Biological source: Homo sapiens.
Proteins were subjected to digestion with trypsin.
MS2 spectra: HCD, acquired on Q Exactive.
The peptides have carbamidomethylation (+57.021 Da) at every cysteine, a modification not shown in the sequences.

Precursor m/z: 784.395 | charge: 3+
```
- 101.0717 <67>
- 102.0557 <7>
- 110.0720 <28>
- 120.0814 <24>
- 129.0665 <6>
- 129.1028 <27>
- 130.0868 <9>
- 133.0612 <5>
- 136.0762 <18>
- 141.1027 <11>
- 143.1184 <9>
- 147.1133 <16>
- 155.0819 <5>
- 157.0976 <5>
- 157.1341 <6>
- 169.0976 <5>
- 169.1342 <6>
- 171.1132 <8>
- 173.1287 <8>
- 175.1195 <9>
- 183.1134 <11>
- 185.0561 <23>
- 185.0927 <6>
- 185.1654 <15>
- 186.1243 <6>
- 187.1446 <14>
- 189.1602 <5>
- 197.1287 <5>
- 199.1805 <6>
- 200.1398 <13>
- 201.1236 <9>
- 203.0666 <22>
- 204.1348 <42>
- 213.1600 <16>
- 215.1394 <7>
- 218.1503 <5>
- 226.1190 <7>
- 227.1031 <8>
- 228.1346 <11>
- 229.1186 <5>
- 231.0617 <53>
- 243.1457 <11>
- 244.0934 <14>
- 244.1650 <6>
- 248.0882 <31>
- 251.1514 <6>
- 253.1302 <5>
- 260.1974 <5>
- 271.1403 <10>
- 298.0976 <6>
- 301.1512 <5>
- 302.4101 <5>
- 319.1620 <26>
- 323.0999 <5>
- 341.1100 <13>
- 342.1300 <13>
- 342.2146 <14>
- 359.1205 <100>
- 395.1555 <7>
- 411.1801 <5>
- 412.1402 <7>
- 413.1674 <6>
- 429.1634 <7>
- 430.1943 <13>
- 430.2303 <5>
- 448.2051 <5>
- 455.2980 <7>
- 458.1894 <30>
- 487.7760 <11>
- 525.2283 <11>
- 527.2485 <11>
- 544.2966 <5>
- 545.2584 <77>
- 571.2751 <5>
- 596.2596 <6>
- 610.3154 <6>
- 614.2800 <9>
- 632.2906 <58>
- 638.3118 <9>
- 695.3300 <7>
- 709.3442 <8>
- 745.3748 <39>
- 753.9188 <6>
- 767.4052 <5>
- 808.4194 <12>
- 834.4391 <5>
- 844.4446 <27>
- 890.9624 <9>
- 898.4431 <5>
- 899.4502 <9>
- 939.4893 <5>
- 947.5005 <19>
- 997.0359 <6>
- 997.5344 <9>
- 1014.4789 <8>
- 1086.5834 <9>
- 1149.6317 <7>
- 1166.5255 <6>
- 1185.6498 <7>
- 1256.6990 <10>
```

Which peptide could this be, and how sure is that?
DDQVLNCHLAVK(gg)VLSPEDGK
Confidence: near certain, 99%
Lower-ranked matches: none

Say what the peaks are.
immonium Q (101.0717), immonium E (102.0557), immonium H (110.0720), y1-H2O (129.1028), y1-NH3 (130.0868), int. AV-CO (143.1184), y1 (147.1133), int. SP-CO (157.0976), int. AV (171.1132), int. LS-CO (173.1287), int. LS-H2O (183.1134), int. SP (185.0927), int. VL-CO (185.1654), y2-H2O (186.1243), int. QV-CO (200.1398), int. LS (201.1236), a2 (203.0666), y2 (204.1348), int. VL (213.1600), int. PE (227.1031), int. QV (228.1346), b2 (231.0617), int. DQ (244.0934), int. HL (251.1514), int. CH (298.0976), y3-H2O (301.1512), y3 (319.1620), b3-H2O (341.1100), int. PED (342.1300), int. VK(gg) (342.2146), b3 (359.1205), int. CHL (411.1801), int. NCH (412.1402), int. SPED (429.1634), y4-H2O (430.1943), y4 (448.2051), int. K(gg)VL (455.2980), b4 (458.1894), int. LNCH (525.2283), y5-H2O (527.2485), y5 (545.2584), b5 (571.2751), y6-H2O (614.2800), y6 (632.2906), y7 (745.3748), y13++ (753.9188), y8 (844.4446), y15++ (890.9624), y16++ (947.5005), y17++ (997.0359), y17++ iso1 (997.5344), y9 (1086.5834), b10 (1166.5255), y10 (1185.6498), y11 (1256.6990)

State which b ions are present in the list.
b2, b3, b4, b5 and b10.

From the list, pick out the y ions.
y1, y2, y3, y4, y5, y6, y7, y8, y9, y10, y11, y13, y15, y16 and y17.